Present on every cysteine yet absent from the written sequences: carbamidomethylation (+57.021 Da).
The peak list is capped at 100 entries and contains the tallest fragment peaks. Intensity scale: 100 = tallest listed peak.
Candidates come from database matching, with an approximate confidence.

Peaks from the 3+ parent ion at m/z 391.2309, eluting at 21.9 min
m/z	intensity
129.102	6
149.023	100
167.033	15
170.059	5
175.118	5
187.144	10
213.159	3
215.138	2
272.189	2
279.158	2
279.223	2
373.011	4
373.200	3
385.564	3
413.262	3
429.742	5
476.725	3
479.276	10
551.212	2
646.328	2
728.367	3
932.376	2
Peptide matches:
- TLVLVGERER	secure
PTMs: none; Formula: C50H90N16O16; Calculated monoisotopic mass: 1170.6721 Da; Error: -1.0 ppm; Backbone bonds with an ion: 5 of 9; Source protein: Alpha/beta hydrolase fold protein (MSMEI_3980, I7FP13); Position in protein: 200-209; Taxon: Mycolicibacterium smegmatis; Residues the ladder does not order: T1-L2, G6-E9
Ion assignments: 175.118: y1 | 646.328: y5 | 373.200: y6(2+) | 429.742: y7(2+) | 479.276: y8(2+) | 215.138: b2 | 728.367: y6-NH3 | 187.144: a2

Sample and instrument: Organism: Mycolicibacterium smegmatis. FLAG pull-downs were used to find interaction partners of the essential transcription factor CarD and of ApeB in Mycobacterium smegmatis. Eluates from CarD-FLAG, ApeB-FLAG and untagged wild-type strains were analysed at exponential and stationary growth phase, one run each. The sample: material: cells; genotype: wild type (untagged); time: stationary phase (24 h); medium: Middlebrook 7H9 with 0.2% glycerol and 0.05% Tween 80; extract: anti-FLAG immunoprecipitation eluate. Proteins were cut into peptides with trypsin. The mass spectrometer used was Orbitrap Fusion Lumos, with HCD as the fragmentation method.